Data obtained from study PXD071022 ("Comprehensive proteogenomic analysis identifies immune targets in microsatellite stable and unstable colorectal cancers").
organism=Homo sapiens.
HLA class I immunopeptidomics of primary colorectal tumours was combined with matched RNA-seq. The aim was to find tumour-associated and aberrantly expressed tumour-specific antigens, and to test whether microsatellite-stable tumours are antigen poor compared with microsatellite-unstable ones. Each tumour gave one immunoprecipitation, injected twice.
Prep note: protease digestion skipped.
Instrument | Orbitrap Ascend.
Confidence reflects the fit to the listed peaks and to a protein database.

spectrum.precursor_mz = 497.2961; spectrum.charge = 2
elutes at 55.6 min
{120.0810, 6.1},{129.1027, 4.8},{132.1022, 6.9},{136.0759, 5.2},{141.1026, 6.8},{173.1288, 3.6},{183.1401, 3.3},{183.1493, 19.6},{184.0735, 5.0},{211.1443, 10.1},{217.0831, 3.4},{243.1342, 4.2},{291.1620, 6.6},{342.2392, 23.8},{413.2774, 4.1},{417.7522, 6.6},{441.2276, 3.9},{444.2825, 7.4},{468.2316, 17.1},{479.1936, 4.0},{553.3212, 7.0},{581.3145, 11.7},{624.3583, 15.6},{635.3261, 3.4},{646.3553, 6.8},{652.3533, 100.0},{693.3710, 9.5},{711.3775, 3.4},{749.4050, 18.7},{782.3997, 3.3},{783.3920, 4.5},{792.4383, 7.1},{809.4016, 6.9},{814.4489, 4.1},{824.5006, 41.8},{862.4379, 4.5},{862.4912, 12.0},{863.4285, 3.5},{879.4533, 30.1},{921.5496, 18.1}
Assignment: RSSHIAPLL, very strong
Modifications: none | Chemical formula: C44H76N14O12 | Error: +0.9 ppm | Share of listed intensity explained: 55% | Cleavages seen: 5 of 8 | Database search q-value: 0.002 | Protein: Hairy/enhancer-of-split related with YRPW motif-like protein (HEYL, Q9NQ87) | Protein's organism: Homo sapiens | Stretches of unproven order: R1-H4
Fragment matches:
652.3533  b6
342.2392  y3
183.1493  int. PL-CO
749.4050  b7
468.2316  b4
624.3583  a6
862.4912  b8
581.3145  b5
211.1443  int. PL
553.3212  a5
132.1022  y1
291.1620  b5^2
413.2774  y4
635.3261  b6-NH3